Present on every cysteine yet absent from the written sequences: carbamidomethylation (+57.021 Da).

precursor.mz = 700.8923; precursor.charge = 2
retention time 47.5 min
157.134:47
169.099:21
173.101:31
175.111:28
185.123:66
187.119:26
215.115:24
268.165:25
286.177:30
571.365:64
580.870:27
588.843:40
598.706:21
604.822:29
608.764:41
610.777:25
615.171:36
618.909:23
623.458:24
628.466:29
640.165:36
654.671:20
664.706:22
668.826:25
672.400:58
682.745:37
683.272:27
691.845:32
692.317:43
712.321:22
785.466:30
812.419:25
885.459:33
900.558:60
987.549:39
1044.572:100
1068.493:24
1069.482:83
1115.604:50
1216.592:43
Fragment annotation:
571.365 y5
672.400 y6 +T
987.549 y9 +SDI
1044.572 y10 +G
1115.604 y11 +A
286.177 b3 +ALT
268.165 b3-H2O
812.419 b9-H2O
157.134 a2
Interpretation: ALTAGSDITPVSLR, probability 0.90
Theoretical neutral mass: 1399.7671 Da
Precursor mass error: +2.1 ppm
Cleavages seen: 5 of 13
Taxon: Toxoplasma gondii
Observed mass: 1399.770 Da

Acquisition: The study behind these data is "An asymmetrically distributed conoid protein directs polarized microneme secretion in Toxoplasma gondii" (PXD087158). Material from Toxoplasma gondii ME49 was analysed. Proteins were digested with trypsin.